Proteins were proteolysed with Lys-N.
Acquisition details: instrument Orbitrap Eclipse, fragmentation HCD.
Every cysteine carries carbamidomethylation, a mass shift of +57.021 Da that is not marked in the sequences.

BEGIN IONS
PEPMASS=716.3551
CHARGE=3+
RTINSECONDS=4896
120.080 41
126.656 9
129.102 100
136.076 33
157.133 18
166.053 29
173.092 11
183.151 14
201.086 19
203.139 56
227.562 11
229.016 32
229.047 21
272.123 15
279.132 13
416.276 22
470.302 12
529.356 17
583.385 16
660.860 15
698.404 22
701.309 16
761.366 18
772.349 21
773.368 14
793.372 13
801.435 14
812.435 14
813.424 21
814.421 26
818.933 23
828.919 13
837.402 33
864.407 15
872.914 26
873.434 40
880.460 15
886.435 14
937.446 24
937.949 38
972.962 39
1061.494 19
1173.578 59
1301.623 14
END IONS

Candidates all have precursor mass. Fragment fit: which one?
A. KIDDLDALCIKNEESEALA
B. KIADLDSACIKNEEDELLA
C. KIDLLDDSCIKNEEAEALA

Answer: C, KIDLLDDSCIKNEEAEALA.

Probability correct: 0.99
Explained peaks:
y2 203.139
b4 470.302
b5 583.385
b6 698.404
b7 813.424
b10 1173.578
b14(2+) 837.402
b15(2+) 872.914
b16(2+) 937.446
b17(2+) 972.962
b15-NH3(2+) 864.407
internal AEA 272.123
b16(2+) M+1 937.949